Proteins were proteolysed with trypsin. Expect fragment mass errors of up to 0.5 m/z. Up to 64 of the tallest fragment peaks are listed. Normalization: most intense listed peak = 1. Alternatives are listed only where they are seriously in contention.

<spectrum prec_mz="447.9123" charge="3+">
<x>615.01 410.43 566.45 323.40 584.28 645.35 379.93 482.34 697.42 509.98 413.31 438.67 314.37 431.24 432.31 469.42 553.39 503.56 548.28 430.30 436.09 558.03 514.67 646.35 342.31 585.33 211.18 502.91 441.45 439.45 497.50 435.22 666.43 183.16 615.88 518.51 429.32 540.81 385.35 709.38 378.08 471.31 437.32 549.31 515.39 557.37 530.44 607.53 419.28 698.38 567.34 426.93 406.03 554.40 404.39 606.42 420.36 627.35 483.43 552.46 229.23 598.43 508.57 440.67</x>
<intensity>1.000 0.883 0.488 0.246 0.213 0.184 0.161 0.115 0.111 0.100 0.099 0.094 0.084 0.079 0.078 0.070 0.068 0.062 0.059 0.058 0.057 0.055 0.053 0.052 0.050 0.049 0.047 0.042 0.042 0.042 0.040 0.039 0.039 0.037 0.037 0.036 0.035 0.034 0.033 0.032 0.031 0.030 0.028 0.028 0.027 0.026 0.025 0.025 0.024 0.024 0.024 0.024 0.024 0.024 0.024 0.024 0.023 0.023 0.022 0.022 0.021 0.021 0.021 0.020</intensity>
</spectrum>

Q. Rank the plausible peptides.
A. LPIMELPYTHK, probability 0.99

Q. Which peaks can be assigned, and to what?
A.
211.18: b2
314.37: y5-H2O^2+
323.40: y5^2+
379.93: y6^2+
385.35: y3
410.43: y10^3+
509.98: y8^2+
548.28: y4
549.31: y4 isotope
566.45: y9^2+
584.28: b5
585.33: b5 isotope
615.01: y10^2+
645.35: y5
646.35: y5 isotope
697.42: b6
698.38: b6 isotope

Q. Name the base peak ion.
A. Peak m/z 615.01 -> y10^2+: the last 10 residues (PIMELPYTHK), charge 2+.

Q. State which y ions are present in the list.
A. y3, y4, y5, y6, y8, y9 and y10.